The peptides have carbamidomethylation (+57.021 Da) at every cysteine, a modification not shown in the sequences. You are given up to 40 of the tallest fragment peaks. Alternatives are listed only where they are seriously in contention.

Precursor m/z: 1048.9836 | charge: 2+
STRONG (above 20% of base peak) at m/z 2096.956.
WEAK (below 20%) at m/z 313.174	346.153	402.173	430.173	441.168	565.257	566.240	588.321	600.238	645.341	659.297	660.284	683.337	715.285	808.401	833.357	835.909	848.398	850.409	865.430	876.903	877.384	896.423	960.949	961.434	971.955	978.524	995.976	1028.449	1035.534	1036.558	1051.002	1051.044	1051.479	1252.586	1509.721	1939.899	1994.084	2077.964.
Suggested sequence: SAWGGEGSLGCGIGYGYLHR
Certainty: 99%
Elemental formula: C92H133N27O28S
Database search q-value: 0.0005
Source protein: Golgi reassembly-stacking protein 2 (Gorasp2, Q99JX3)
Peptide ends: one end was not made by the enzyme
Residues the ladder does not order: S1-W3, G5-E6, G7-S8, G10-C11, Y17-R20
Fragment annotation: {"precursor": 2096.956, "y7": 865.430, "y11": 1252.586, "y5": 645.341, "y9": 1035.534, "y18-NH3++": 961.434, "internal WGGE": 430.173, "y17++": 876.903, "y16++": 848.398, "y8": 978.524, "y6": 808.401, "b4": 402.173, "y4": 588.321, "y18-H2O++": 960.949, "y12++": 683.337, "y14": 1509.721}

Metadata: The sample was prepared from Mus musculus. Digestion: trypsin. Instrument used: timsTOF Pro. Fragment peaks have been charge-reduced to 1+ wherever their charge could be determined.